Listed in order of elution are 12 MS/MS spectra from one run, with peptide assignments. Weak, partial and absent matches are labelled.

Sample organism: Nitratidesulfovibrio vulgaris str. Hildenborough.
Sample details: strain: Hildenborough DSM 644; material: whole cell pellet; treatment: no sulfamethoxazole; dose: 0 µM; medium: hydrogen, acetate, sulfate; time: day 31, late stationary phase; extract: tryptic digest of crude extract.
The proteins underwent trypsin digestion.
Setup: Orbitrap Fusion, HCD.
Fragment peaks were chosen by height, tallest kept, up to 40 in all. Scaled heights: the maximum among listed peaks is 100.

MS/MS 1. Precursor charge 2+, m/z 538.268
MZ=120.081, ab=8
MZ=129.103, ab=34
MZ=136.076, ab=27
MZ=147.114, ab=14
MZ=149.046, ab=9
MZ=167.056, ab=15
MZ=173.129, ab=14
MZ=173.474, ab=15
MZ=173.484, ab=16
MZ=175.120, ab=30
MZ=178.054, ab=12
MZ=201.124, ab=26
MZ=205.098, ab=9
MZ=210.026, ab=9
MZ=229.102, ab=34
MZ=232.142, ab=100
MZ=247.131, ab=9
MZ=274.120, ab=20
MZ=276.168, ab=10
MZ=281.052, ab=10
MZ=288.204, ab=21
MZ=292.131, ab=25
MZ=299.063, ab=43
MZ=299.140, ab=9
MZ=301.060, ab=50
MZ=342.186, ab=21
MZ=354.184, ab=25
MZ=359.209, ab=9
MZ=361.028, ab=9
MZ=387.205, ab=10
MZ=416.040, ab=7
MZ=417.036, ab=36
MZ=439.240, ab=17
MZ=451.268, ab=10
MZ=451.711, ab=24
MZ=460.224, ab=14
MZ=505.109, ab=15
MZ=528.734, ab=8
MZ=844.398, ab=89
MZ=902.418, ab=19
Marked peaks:
- 175.120: y1
- 232.142: y2
- 354.184: y6++
- 460.224: y8++
- 844.398: b8
- 902.418: y8-NH3
- 451.711: y8-NH3++
- 129.103: a2
- 120.081: imm F
Shortlist:
* GVPDRGFDGR, 0.90
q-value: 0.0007
Protein match: Large ribosomal subunit protein uL5 (rplE, Q72CG8)

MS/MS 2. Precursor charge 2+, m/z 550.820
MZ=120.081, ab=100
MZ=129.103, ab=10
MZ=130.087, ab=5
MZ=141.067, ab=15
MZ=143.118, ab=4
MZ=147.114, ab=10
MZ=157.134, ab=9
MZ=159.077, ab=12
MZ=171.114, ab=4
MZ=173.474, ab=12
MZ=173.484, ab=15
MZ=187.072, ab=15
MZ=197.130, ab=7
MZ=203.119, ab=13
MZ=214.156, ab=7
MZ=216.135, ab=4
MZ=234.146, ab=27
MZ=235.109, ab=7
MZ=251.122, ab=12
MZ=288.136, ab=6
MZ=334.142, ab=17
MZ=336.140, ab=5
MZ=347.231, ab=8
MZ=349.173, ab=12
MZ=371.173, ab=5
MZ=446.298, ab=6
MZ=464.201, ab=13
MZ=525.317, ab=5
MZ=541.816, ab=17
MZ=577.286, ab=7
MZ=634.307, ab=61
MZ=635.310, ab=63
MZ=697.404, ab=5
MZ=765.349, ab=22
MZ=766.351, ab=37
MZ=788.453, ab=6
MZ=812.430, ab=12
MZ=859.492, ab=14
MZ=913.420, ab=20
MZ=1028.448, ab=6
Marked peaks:
- 147.114: y1
- 347.231: y3
- 446.298: y4
- 788.453: y7
- 859.492: y8
- 129.103: y1-H2O
- 130.087: y1-NH3
- 214.156: a2
- 541.816: precursor-H2O++
Shortlist:
* QLANEVVSLK, 0.85
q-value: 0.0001
Protein match: ParA family protein (DVUA0002, Q72WT7)
Likely also present: ADFMGLDDSK, 2+, precursor 549.74. Ions: b2 187.072, y2 234.146, b3 334.142, y3 349.173, y4 464.201, y5 577.286, y6 634.307, y7 765.349

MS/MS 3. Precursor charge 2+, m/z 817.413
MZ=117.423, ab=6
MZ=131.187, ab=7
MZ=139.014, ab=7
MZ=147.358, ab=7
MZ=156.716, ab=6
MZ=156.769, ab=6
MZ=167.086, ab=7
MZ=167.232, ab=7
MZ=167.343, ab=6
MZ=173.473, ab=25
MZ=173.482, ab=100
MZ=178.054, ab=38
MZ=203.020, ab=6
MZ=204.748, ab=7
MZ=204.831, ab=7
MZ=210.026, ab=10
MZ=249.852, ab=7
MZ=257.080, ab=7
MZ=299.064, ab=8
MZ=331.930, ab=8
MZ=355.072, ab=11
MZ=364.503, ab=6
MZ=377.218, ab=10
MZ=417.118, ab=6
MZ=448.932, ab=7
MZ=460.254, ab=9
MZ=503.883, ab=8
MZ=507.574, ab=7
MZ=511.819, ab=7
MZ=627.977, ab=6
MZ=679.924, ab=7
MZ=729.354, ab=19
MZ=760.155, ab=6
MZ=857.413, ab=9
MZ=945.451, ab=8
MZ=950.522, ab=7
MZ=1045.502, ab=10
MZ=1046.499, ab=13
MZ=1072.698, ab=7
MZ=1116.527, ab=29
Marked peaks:
- 460.254: y4
- 729.354: y7
- 857.413: y9
- 1045.502: y11
- 1116.527: y12
- 1046.499: y11 isotope
Shortlist:
* LSGFIATSGAPGDEGVR, 0.90
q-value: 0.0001
Protein match: Thio:disulfide interchange protein, putative (DVU_0999, Q72DD0)

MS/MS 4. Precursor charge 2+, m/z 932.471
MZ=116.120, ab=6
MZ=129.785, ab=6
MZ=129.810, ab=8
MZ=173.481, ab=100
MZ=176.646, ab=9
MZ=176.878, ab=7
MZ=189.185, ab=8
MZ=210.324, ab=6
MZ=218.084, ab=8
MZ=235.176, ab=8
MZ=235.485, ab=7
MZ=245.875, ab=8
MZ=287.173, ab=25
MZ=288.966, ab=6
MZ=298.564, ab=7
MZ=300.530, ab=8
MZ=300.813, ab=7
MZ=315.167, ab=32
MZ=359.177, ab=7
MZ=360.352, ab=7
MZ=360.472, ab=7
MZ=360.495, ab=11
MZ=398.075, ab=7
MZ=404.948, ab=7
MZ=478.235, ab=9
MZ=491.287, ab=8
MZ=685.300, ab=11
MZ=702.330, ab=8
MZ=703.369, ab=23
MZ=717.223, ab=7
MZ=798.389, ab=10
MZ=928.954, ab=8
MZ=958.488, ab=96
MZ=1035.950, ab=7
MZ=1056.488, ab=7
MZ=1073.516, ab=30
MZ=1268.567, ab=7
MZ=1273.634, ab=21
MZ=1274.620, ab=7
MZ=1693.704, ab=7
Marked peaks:
- 491.287: y5
- 703.369: y7
- 958.488: y10
- 1073.516: y11
- 1273.634: y13
- 315.167: b4
- 1056.488: y11-NH3
- 287.173: a4
Shortlist:
* ASGVIYTVDPSAPDSGSLK, 0.90
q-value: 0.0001
Protein match: Phosphoenolpyruvate synthase (DVU_2739, Q727W5)

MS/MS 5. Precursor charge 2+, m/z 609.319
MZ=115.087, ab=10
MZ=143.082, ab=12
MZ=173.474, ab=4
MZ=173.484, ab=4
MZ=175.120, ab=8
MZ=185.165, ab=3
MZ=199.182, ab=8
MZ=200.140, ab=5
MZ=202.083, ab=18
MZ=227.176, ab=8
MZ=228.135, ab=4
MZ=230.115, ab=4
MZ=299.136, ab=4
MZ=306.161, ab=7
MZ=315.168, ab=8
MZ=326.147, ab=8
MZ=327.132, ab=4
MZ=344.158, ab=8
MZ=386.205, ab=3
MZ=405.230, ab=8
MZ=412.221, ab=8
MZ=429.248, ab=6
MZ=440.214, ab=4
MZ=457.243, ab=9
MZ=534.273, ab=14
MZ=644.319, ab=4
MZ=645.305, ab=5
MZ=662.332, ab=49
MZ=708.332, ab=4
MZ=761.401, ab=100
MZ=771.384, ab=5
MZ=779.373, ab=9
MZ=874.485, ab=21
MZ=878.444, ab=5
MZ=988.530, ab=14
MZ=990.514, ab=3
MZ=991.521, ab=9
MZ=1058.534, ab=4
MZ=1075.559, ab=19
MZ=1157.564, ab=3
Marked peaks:
- 175.120: y1
- 306.161: y2
- 405.230: y3
- 534.273: y4
- 662.332: y5
- 761.401: y6
- 874.485: y7
- 988.530: y8
- 1075.559: y9
- 143.082: b2
- 230.115: b3
- 344.158: b4
- 457.243: b5
- 644.319: y5-H2O
- 645.305: y5-NH3
- 1058.534: y9-NH3
- 326.147: b4-H2O
- 327.132: b4-NH3
- 440.214: b5-NH3
- 115.087: a2
- 429.248: a5
- 200.140: NI-CO internal
- 202.083: SN internal
- 228.135: NI internal
- 315.168: SNI internal
- 386.205: ASNI internal
Shortlist:
* AASNIVQEVMR, 0.99
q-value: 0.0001
Protein match: ATP-dependent 6-phosphofructokinase (pfkA, Q72AD6)

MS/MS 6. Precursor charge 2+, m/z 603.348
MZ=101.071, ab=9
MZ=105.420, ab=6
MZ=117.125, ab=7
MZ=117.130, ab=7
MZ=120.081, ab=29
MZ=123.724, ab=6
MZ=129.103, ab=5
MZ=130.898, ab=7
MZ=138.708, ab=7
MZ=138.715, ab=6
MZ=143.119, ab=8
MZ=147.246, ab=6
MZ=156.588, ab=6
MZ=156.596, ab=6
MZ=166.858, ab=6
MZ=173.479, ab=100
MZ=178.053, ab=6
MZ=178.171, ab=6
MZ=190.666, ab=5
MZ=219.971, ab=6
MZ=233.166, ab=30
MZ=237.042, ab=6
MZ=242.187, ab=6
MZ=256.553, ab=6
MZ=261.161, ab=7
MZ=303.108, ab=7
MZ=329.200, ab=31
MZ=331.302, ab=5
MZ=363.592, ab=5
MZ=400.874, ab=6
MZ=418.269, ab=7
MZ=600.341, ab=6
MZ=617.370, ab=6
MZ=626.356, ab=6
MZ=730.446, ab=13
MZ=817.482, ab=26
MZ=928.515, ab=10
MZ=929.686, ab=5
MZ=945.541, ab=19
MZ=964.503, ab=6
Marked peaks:
- 418.269: y4
- 617.370: y6
- 730.446: y7
- 817.482: y8
- 945.541: y9
- 261.161: b2
- 129.103: y1-H2O
- 242.187: y2-H2O
- 600.341: y6-NH3
- 928.515: y9-NH3
- 233.166: a2
- 101.071: imm Q
- 120.081: imm F
Shortlist:
* IFQSLQAGTLK, 0.99
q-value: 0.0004
Protein match: Peptidase, M16 family (DVU_1430, Q72C54)

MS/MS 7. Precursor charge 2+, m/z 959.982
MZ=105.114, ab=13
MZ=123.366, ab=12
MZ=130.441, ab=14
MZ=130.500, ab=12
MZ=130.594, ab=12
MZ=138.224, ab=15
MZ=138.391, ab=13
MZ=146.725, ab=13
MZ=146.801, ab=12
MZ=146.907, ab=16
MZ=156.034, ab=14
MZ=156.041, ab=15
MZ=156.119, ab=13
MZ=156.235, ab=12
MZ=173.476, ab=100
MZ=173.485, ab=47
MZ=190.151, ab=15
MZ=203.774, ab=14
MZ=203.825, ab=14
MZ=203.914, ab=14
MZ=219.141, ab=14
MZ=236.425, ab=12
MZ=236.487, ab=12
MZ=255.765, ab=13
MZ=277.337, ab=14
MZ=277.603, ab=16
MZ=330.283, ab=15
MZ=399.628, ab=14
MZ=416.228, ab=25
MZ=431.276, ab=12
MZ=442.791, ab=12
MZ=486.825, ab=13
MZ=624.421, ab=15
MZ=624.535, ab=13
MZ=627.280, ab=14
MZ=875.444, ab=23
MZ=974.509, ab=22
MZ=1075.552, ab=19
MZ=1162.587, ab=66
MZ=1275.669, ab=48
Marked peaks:
- 416.228: y4
- 875.444: y8
- 974.509: y9
- 1075.552: y10
- 1162.587: y11
- 1275.669: y12
- 627.280: b6-NH3
Shortlist:
* SSQNNLLSTVAWTTPSGR, 0.90
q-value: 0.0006
Protein match: Glycerol kinase (glpK, Q726H4)

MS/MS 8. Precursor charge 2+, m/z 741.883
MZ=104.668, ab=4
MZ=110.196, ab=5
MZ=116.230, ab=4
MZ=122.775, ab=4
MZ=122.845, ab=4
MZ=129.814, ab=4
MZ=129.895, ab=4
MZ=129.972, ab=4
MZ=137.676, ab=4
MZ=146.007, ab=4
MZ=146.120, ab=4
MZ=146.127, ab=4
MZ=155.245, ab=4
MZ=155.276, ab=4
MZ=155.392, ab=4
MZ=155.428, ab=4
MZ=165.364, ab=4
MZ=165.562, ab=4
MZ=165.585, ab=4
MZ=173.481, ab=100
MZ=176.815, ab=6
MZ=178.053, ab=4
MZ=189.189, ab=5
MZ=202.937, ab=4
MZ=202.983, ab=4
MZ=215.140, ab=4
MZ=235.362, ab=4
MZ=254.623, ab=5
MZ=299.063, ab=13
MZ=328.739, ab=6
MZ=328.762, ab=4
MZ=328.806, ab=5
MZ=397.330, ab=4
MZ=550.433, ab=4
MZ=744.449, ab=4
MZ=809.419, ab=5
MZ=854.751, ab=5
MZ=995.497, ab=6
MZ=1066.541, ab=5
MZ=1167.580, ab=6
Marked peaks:
- 809.419: y7
- 995.497: y8
- 1066.541: y9
- 1167.580: y10
Shortlist:
* TTLTAWTADYLAR, 0.90
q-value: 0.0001
Protein match: Carbon monoxide dehydrogenase accessory protein CooC, putative (DVU_2099, Q72A98)

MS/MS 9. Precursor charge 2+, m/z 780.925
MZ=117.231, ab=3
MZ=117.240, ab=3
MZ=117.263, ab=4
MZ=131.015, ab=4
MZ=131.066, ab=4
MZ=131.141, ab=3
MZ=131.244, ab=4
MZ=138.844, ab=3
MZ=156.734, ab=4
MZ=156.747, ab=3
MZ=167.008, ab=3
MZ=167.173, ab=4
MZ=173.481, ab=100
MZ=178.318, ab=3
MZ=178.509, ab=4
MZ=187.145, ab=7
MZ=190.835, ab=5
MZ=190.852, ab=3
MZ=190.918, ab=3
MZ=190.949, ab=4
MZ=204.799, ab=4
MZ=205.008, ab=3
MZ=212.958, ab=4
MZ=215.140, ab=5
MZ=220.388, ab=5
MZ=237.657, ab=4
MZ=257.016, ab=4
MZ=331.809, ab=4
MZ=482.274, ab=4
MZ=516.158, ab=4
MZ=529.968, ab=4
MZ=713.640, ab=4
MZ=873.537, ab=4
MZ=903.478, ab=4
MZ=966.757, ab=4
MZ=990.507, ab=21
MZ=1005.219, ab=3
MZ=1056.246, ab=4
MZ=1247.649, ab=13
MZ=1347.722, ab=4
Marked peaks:
- 903.478: y8
- 990.507: y9
- 1247.649: y12
- 215.140: b2
- 187.145: a2
Shortlist:
* TLVGTVSMGNLIAER, 0.90
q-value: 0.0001
Protein match: 3-isopropylmalate dehydrogenase (leuB, Q726X1)

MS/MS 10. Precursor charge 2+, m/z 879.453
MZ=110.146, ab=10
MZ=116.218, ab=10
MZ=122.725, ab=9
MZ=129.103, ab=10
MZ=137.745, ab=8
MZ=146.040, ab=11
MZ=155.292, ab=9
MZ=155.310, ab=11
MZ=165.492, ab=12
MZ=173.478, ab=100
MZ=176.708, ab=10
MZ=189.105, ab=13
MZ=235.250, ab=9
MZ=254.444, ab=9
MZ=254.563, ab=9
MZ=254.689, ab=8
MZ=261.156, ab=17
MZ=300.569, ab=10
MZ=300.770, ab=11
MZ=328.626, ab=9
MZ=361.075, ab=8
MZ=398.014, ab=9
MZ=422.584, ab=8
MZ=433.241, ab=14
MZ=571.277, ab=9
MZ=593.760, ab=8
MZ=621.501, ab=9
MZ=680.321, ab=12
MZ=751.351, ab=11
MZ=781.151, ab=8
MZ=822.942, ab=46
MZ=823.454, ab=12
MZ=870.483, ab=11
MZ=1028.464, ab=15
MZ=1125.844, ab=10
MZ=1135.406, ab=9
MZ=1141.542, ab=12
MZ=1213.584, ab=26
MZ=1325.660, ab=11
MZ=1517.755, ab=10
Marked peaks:
- 261.156: y2
- 433.241: y4
- 680.321: b6
- 751.351: b7
- 1028.464: b9
- 1141.542: b10
- 571.277: b10++
- 1325.660: b12
- 129.103: y1-H2O
Shortlist:
* (-17.03)-QVFGQHAYNIAITANK, 0.90
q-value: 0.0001
Protein match: 3-oxoacyl-[acyl-carrier-protein] synthase 2 (fabF, Q72CS9)

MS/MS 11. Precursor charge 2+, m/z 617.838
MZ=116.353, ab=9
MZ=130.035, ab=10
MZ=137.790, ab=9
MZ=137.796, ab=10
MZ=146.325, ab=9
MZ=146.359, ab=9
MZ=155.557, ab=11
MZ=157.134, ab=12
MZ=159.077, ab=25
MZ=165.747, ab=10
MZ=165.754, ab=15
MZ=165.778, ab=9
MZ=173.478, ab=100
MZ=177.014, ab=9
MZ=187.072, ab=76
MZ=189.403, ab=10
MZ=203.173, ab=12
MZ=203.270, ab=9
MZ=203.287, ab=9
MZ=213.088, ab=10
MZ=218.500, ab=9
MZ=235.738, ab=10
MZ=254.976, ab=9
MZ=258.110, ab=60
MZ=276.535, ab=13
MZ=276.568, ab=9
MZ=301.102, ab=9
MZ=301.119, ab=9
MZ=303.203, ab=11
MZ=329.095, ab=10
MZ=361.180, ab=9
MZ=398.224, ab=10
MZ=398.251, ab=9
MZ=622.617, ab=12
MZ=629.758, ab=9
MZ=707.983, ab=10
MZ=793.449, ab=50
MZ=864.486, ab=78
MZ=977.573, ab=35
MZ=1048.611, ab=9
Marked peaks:
- 303.203: y3
- 793.449: y7
- 864.486: y8
- 977.573: y9
- 1048.611: y10
- 187.072: b2
- 258.110: b3
- 159.077: a2
Shortlist:
* DAALATFLEGVK, 0.90
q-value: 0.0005
Protein match: Ribosomal protein S1, putative (DVU_1469, Q72C15)

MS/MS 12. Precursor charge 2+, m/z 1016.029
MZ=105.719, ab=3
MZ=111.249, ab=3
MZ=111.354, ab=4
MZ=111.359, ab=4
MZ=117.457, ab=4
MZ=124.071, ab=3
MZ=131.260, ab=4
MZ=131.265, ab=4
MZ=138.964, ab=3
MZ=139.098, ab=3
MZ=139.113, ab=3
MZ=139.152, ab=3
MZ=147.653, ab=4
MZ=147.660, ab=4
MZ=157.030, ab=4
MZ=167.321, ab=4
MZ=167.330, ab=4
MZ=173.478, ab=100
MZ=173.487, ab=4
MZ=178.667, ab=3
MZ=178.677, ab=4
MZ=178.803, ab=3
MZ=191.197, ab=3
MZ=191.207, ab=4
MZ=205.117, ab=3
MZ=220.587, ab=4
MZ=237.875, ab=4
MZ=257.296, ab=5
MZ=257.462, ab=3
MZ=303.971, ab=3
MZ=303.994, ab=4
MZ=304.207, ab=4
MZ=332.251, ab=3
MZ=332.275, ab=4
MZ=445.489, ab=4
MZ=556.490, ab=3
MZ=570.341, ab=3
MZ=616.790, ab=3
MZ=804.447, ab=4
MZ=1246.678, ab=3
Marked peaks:
- 570.341: y5
- 804.447: y7
- 1246.678: y11
Shortlist:
* QQSIAQETLDIYAPLANR, 0.60